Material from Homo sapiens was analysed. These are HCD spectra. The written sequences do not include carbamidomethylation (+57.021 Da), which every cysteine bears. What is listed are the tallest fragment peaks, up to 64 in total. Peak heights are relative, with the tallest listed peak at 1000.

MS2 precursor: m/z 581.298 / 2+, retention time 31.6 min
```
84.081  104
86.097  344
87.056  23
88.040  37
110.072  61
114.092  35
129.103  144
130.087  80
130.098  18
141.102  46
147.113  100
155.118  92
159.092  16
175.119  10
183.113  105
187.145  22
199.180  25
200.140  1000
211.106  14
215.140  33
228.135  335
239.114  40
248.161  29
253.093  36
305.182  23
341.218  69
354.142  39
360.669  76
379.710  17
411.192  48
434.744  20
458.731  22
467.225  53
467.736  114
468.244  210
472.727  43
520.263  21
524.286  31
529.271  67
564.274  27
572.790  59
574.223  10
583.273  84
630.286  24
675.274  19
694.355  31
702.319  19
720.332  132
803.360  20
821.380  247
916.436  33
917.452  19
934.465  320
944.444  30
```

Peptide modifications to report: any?
The answer is no.

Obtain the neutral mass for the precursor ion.
1160.581 Da [(m/z − 1.00728) × 2].

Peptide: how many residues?
10 residues in total.

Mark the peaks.
  147.113 y1
  248.161 y2
  305.182 y3
  468.244 y4
  583.273 y5
  720.332 y6
  360.669 y6++
  821.380 y7
  411.192 y7++
  934.465 y8
  467.736 y8++
  228.135 b2
  341.218 b3
  694.355 b6
  129.103 y1-H2O
  130.087 y1-NH3
  702.319 y6-H2O
  458.731 y8-H2O++
  211.106 b2-NH3
  87.056 a1
  200.140 a2
  572.790 parent-NH3++
  187.145 internal LT-CO
  215.140 internal LT
  239.114 internal TH
  253.093 internal HD
  354.142 internal THD
  467.225 internal LTHD
  84.081 K-NH3 immonium
  86.097 L/I immonium
  88.040 D immonium
  110.072 H immonium

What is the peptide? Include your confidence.
NILTHDYGTK (0.99)

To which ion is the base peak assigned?
m/z 200.140 corresponds to a2, i.e. the first 2 residues (NI), charge 1+, minus CO.